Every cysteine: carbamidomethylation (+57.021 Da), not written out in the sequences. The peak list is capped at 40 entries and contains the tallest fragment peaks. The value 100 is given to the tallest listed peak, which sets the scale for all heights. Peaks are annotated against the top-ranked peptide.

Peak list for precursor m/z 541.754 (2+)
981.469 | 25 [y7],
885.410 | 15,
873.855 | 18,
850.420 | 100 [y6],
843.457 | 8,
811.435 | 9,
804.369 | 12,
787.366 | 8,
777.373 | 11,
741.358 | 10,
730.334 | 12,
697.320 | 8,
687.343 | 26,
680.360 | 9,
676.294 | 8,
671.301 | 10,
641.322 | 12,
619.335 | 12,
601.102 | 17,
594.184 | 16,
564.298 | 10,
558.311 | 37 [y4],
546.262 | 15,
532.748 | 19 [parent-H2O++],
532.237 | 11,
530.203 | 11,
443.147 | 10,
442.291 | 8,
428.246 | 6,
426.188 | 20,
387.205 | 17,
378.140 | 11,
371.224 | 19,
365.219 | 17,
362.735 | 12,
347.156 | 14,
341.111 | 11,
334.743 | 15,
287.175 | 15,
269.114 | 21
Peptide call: TMYEVFHR [strong, 90%]
Mods: none; Bond coverage: 3 of 7; Residues whose order the peaks leave open: Y3-E4, V5-R8

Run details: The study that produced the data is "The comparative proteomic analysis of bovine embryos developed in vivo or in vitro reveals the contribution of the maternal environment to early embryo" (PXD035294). Species sampled: Bos taurus. Experimental condition: material: pool of 4 embryos; time: 4-6 cell stage. For digestion, trypsin was used. Source instrument: timsTOF.